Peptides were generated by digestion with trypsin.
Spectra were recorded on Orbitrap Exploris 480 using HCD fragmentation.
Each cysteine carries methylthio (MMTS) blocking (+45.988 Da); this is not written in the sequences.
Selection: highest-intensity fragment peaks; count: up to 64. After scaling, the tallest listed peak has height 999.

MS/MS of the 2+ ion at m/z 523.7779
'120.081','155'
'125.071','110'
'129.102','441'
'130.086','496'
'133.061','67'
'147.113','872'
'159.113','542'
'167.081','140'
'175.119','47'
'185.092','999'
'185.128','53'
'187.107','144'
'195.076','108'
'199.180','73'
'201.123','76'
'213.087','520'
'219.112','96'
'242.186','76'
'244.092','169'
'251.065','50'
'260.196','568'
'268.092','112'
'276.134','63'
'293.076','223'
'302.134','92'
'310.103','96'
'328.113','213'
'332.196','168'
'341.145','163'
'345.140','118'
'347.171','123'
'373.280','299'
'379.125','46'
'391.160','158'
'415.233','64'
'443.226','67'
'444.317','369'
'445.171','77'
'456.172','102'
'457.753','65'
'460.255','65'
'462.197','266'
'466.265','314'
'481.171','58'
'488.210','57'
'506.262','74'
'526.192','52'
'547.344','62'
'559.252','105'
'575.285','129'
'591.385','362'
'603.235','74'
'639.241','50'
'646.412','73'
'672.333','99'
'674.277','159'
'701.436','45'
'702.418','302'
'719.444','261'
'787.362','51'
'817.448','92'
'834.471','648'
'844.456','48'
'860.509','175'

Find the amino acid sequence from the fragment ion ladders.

Precursor: m/z 523.7779; charge: 2+; neutral mass: 1045.541 Da.

With water plus a proton (19.018) as the starting point, the y ladder from the C-terminus reads:
y1 147.113: +128.095 = K
y2 260.196: +113.083 = L/I
y3 373.280: +113.084 = L/I
y4 444.317: +71.037 = A
y5 591.385: +147.068 = F
y6 719.444: +128.059 = Q
y7 834.471: +115.027 = D
MH+ exceeds the last y ion by 212.08, corresponding to a gap (could be D + P, in either order)

b ions: N-terminus first, starting mass one proton (1.007):
b2 213.087: +212.080 = a gap (could be D + P, in either order)
b3 328.113: +115.026 = D
b4 456.172: +128.059 = Q
b5 603.235: +147.063 = F
b6 674.277: +71.042 = A
b7 787.362: +113.085 = L/I
Remainder from the last b ion to MH+ minus water: 241.18 = a gap (could be K + L/I, in either order)

Partial sequence: <212.080>DQFALLK. L is written for L/I.

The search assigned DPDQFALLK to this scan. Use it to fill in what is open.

DP accounts for the 212.080 gap (calc. 212.080).
The whole peptide comes to 1045.544 Da, against 1045.541 measured.

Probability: 99%
Peak identities: 120.081: imm F; 129.102: y1-H2O; 130.086: y1-NH3; 147.113: y1; 185.092: a2; 185.128: internal-AL; 195.076: b2-H2O; 213.087: b2; 219.112: internal-FA; 242.186: y2-H2O; 244.092: internal-DQ; 260.196: y2; 276.134: internal-QF; 310.103: b3-H2O; 328.113: b3; 332.196: internal-FAL; 341.145: internal-PDQ; 347.171: internal-QFA; 373.280: y3; 391.160: internal-DQF; 444.317: y4; 456.172: b4; 457.753: y8-NH3++; 460.255: internal-QFAL; 462.197: internal-DQFA; 466.265: y8++; 488.210: internal-PDQF; 559.252: internal-PDQFA; 591.385: y5; 603.235: b5; 672.333: internal-PDQFAL; 674.277: b6; 702.418: y6-NH3; 719.444: y6; 787.362: b7; 817.448: y7-NH3; 834.471: y7
Probably co-isolated: SVDVVSSLLK (2+, m/z 523.81): 187.107: b2; 302.134: b3; 547.344: y5; 646.412: y6; 860.509: y8